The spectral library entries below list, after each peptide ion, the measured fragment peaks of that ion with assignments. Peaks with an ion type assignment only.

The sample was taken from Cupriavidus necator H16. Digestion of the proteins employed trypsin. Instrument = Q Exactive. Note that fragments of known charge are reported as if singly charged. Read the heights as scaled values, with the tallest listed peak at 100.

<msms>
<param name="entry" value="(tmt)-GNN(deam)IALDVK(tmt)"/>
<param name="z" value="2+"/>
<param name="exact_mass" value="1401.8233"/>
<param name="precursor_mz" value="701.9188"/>
<masses>230.17 287.19 376.28 401.24 475.35 516.26 590.37 629.35 774.49 785.47 813.47 887.58 928.50 1027.56 1402.84</masses>
<heights>79 4 34 3 32 42 7 9 7 2 6 11 27 5 100</heights>
<label>"tag ion" "b1" "y1" "b2" "y2" "b3" "y3" "b4" "y5" "a6" "b6" "y6" "b7" "b8" "parent"</label>
</msms>
Estimated confidence: 0.98

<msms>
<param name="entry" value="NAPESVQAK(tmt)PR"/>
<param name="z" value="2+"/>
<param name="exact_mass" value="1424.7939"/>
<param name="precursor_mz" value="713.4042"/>
<masses>112.09 158.09 169.10 175.12 186.09 199.11 227.10 230.17 255.15 272.17 283.14 296.13 314.14 413.20 414.77 429.30 557.36 611.86 612.40 629.43 683.44 700.47 811.50 828.53 927.60 997.60 1014.63 1126.64 1143.67 1223.70 1240.72 1311.76 1425.81</masses>
<heights>2 21 1 4 6 6 10 8 3 8 3 3 7 2 2 2 2 2 2 2 2 6 3 9 5 2 24 2 9 6 100 14 31</heights>
<label>"imm R-NH3" "a2" "internal AP" "y1" "b2" "internal PE-CO" "internal PE" "tag ion" "a3" "y2" "b3" "internal PES-H2O" "internal PES" "internal PESV" "y5++" "internal AK(tmt)" "internal QAK(tmt)" "y9-H2O++" "y3-NH3" "y3" "y4-NH3" "y4" "y5-NH3" "y5" "y6" "y7-NH3" "y7" "y8-NH3" "y8" "y9-NH3" "y9" "y10" "parent"</label>
</msms>
Estimated confidence: 0.99

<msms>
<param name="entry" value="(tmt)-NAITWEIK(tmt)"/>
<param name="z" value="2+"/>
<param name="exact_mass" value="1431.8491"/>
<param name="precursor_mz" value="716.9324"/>
<masses>102.06 159.09 230.17 316.22 344.22 376.28 387.26 415.25 417.18 489.36 500.34 528.34 600.39 618.40 629.38 787.47 797.46 804.48 815.46 905.53 916.51 944.51 1018.62 1057.59 1089.65 1432.86</masses>
<heights>6 8 95 7 23 58 13 33 2 19 6 24 3 11 17 4 3 11 6 20 4 19 6 5 5 100</heights>
<label>"imm E" "imm W" "tag ion" "a1" "b1" "y1" "a2" "b2" "internal TWE" "y2" "a3" "b3" "y3-H2O" "y3" "b4" "a5" "b5-H2O" "y4" "b5" "y5" "a6" "b6" "y6" "b7" "y7" "parent"</label>
</msms>
Estimated confidence: 0.99

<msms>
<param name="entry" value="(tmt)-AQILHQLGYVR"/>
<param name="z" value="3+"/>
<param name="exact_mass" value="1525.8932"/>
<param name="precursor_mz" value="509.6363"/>
<masses>101.07 110.07 112.09 136.08 143.12 158.09 171.11 175.12 193.10 214.16 221.09 230.17 242.15 251.15 257.16 266.13 273.21 274.19 301.21 334.18 401.27 429.27 437.25 477.25 494.27 514.36 542.35 607.36 627.44 655.44 718.39 735.42 764.50 792.50 872.48 920.56 1090.66</masses>
<heights>6 100 4 17 4 5 2 21 2 2 2 33 1 2 5 4 4 2 12 3 3 34 2 2 12 9 32 16 2 24 5 17 3 8 10 6 2</heights>
<label>"imm Q" "imm H" "imm R-NH3" "imm Y" "internal LG-CO" "y1-NH3" "internal LG" "y1" "internal GY-CO" "internal QI-CO" "internal GY" "tag ion" "internal QI" "internal LH" "y2-NH3" "internal HQ" "a1" "y2" "b1" "internal LGY" "a2" "b2" "y3" "y4-NH3" "y4" "a3" "b3" "y5" "a4" "b4" "y6-NH3" "y6" "a5" "b5" "y7" "b6" "b8"</label>
</msms>
Estimated confidence: 0.99

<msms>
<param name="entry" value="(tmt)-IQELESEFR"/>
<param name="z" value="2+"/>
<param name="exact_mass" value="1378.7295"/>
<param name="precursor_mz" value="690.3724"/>
<masses>101.07 102.06 112.09 120.08 158.09 175.12 230.17 305.16 315.26 322.19 343.26 371.19 451.23 471.32 500.24 521.24 538.26 572.36 600.36 667.31 685.45 713.44 780.39 814.49 842.48 901.52 909.43 911.50 929.52 1019.48 1020.47 1030.57 1037.49 1040.55 1058.56 1379.74</masses>
<heights>4 8 6 28 12 31 70 10 19 38 19 2 2 10 2 2 12 3 18 3 2 9 8 3 14 1 4 3 7 2 4 5 17 4 11 100</heights>
<label>"imm Q" "imm E" "imm R-NH3" "imm F" "y1-NH3" "y1" "tag ion" "y2-NH3" "a1" "y2" "b1" "internal QEL" "y3" "b2" "internal QELE" "y4-NH3" "y4" "a3" "b3" "y5" "a4" "b4" "y6" "a5" "b5" "a6" "y7" "b6-H2O" "b6" "y8-H2O" "y8-NH3" "a7" "y8" "b7-H2O" "b7" "parent"</label>
</msms>
Estimated confidence: 0.99

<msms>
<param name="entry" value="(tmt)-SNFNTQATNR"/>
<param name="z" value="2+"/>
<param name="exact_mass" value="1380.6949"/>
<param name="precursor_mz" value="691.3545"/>
<masses>101.07 112.09 120.08 158.09 175.12 230.17 272.14 289.16 289.21 317.20 373.19 390.21 403.25 431.25 444.22 461.25 550.32 578.32 589.31 682.35 775.40 787.37 793.41 804.40 893.47 903.44 921.47 951.47 992.50 1065.50 1093.54 1381.71</masses>
<heights>3 3 3 4 15 36 6 2 3 6 1 2 2 6 2 2 4 6 2 4 3 1 10 2 1 1 7 3 4 3 1 100</heights>
<label>"imm Q" "imm R-NH3" "imm F" "y1-NH3" "y1" "tag ion" "y2-NH3" "y2" "a1" "b1" "y3-NH3" "y3" "a2" "b2" "y4-NH3" "y4" "a3" "b3" "y5" "parent-H2O++" "b5-H2O" "y7-NH3" "b5" "y7" "a6" "b6-H2O" "b6" "y8" "b7" "y9" "b8" "parent"</label>
</msms>
Estimated confidence: 0.99